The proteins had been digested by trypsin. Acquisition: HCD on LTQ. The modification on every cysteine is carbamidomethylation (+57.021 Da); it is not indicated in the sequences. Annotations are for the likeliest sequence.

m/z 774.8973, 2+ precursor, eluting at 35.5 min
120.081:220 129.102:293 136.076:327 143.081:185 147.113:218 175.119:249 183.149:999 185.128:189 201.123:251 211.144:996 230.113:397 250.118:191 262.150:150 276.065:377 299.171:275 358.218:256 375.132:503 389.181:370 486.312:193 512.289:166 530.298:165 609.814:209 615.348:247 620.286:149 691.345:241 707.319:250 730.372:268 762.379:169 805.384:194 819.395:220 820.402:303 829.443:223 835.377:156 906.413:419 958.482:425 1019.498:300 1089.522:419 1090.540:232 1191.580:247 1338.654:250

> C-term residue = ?
The residue is lysine (K).

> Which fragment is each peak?
147.113 (y1+); 620.286 (y6+); 707.319 (y7+); 835.377 (y8+); 906.413 (y9+); 1019.498 (y10+); 1090.540 (y11+); 1191.580 (y12+); 1338.654 (y13+); 211.144 (b2+); 530.298 (b5+); 129.102 (y1-H2O+); 512.289 (b5-H2O+); 183.149 (a2+); 185.128 (int. AL); 120.081 (imm F)

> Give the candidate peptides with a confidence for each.
#1 PLFTALAQSGGTEEK 0.99

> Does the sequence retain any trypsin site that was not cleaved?
None present.